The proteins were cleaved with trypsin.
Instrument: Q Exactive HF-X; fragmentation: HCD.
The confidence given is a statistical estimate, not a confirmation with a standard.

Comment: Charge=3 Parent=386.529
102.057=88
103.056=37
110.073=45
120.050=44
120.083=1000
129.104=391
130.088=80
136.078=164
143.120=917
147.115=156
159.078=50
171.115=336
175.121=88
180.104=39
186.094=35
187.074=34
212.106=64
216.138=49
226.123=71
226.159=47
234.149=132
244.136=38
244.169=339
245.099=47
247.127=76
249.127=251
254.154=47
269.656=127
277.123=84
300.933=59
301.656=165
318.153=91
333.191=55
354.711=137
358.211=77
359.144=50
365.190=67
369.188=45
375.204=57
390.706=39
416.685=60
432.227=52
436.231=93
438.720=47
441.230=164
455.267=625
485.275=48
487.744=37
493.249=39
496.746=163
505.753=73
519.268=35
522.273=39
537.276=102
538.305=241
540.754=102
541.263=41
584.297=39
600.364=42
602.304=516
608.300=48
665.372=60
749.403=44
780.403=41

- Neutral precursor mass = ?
  Computed: 1156.565 Da. Method: (m/z − 1.00728) × 3.

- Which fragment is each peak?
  {"y1 +K": 147.115, "y2 +S": 234.149, "y3 +M": 365.190, "y4 +A": 436.231, "y5 +T": 537.276, "y6 +K": 665.372, "y6++": 333.191, "y7 +D": 780.403, "y7++": 390.706, "y8++ +T": 441.230, "y9++ +E": 505.753, "b2 +FE": 277.123, "y1-H2O": 129.104, "y1-NH3": 130.088, "y2-H2O": 216.138, "y5-H2O": 519.268, "y8-H2O++": 432.227, "y9-H2O++": 496.746, "a2": 249.127, "Imm-E": 102.057, "Imm-F": 120.083}

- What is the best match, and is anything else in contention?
  FETDKTAMSK, probability 0.99
Another precursor seems to contribute: GLM(ox)PNPK (2+, m/z 386.71): b2 171.115, y2 244.169, b3 318.153, y3 358.211, y4 455.267, y5 602.304